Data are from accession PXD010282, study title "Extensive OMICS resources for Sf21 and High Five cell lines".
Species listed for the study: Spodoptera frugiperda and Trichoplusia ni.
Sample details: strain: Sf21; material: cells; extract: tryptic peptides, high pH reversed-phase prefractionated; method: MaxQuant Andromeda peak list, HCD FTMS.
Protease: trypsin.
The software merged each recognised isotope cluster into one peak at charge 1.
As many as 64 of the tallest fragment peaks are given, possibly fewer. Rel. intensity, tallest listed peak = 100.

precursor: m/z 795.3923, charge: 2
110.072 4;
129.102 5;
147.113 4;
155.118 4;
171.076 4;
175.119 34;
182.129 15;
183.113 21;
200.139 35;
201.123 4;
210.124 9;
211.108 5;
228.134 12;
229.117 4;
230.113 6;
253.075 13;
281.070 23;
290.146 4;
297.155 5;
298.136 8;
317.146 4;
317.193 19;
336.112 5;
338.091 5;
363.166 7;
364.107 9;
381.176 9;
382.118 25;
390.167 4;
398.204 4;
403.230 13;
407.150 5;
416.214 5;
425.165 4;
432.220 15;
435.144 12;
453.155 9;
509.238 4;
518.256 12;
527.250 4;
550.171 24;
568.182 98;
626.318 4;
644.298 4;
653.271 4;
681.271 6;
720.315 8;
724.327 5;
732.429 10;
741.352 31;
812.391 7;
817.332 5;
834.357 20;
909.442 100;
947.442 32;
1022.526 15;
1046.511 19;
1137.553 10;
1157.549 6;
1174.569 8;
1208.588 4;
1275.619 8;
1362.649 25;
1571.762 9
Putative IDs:
1) QVSTQVLNSDDIDR - 99%
Chemical formula: C64H108N20O27 | Calculated mass: 1588.7693 Da | Bond coverage: 11 of 13 | Source protein: Uncharacterized protein LOC118280712 isoform X2 (LOC118280712, A0A9R0DXS0) | Protein's organism: Spodoptera frugiperda | Order taken from the database: Q1-V2, S9-D10
Fragment matches:
* 175.12 = y_1
* 200.14 = a_2
* 210.12 = b_2-H2O
* 211.11 = b_2-NH3
* 228.13 = b_2
* 290.15 = y_2
* 297.16 = b_3-H2O
* 298.14 = b_3-NH3
* 317.15 = internal STQ
* 398.20 = b_4-H2O
* 403.23 = y_3
* 416.21 = b_4
* 518.26 = y_4
* 527.25 = b_5-NH3
* 626.32 = b_6-NH3
* 720.32 = y_6
* 817.33 = y_7-NH3
* 834.36 = y_7
* 947.44 = y_8
* 1046.51 = y_9
* 1157.55 = y_10-NH3
* 1174.57 = y_10
* 1275.62 = y_11
* 1362.65 = y_12